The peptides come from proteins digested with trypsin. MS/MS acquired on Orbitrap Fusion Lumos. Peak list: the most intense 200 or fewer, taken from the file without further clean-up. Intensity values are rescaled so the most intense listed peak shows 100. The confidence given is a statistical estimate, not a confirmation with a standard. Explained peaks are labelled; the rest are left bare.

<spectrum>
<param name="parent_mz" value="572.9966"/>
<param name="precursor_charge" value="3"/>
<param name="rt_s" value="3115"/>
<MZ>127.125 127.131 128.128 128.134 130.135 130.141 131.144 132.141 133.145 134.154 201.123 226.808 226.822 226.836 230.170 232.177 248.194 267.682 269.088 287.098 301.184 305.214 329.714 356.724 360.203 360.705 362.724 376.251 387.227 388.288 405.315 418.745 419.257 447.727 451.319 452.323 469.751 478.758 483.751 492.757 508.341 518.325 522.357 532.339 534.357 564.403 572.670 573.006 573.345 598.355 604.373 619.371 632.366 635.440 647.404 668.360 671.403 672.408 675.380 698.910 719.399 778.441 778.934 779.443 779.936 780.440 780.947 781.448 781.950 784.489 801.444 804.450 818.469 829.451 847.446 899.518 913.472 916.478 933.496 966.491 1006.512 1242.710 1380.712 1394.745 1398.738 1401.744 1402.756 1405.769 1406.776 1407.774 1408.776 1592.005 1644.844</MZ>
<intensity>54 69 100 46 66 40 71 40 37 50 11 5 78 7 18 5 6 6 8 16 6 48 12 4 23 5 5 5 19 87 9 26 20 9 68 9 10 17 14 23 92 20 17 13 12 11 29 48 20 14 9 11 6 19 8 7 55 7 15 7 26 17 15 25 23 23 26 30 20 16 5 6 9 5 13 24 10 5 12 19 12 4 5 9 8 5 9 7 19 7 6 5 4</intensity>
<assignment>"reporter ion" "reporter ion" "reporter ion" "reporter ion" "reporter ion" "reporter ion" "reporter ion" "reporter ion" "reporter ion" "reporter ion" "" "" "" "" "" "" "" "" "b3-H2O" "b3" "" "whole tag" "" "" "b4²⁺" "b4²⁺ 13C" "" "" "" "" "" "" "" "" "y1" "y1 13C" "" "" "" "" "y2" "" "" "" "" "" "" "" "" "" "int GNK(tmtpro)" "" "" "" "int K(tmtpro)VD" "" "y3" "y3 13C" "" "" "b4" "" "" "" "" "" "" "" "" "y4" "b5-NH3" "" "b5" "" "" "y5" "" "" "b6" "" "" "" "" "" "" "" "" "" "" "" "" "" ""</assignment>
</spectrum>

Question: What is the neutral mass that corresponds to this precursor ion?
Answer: Neutral mass = 3 × (m/z − 1.00728) = 1715.968 Da.

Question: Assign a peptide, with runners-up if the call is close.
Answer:
- DGNK(tmtpro)VDLYGK(tmtpro) 99%

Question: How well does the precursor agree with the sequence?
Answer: The m/z should be 572.9974 in theory, so the error is -1.4 ppm.

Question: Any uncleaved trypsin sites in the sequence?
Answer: 1 left uncut: after K4.

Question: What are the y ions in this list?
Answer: y1, y2, y3, y4 and y5.